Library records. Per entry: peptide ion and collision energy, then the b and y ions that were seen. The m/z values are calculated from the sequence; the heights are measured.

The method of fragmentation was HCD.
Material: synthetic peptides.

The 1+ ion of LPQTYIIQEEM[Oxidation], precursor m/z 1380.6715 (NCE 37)
166.053 34 y1
211.144 19 b2
295.096 10 y2
339.203 26 b3
424.138 3 y3
440.250 52 b4
603.314 100 b5
716.398 34 b6
829.482 3 b7

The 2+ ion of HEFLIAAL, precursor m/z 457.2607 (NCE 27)
132.102 54 y1
203.139 41 y2
267.109 10 b2
274.176 5 y3
320.676 9 b5++
356.195 17 b6++
391.713 1 b7++
414.177 10 b3
527.261 42 b4
640.345 62 b5
711.382 100 b6
782.420 43 b7

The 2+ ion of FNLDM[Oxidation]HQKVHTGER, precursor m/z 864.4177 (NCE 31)
175.119 40 y1
262.119 49 b2
361.183 29 y3
375.203 11 b3
462.231 44 y4
490.230 14 b4
546.289 24 y9++
599.290 100 y5
619.807 80 y10++
677.320 18 y11++
698.358 67 y6
733.862 28 y12++
774.324 15 b6
790.884 13 y13++
826.453 65 y7
902.383 32 b7
954.512 74 y8
1091.570 52 y9
1129.546 18 b9

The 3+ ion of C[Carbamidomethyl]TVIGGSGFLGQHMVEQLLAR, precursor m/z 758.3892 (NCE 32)
175.119 12 y1
246.156 4 y2
262.086 23 b2
361.154 33 b3
474.238 4 b4
548.800 7 y9++
600.383 8 y5
641.340 12 y11++
697.882 5 y12++
729.425 9 y6
771.417 4 y13++
799.927 12 y14++
828.494 15 y7
843.443 9 y15++
871.954 18 y16++
900.465 100 y17++
957.007 62 y18++
959.534 21 y8
1006.541 25 y19++
1096.593 29 y9
1224.652 9 y10
1281.673 22 y11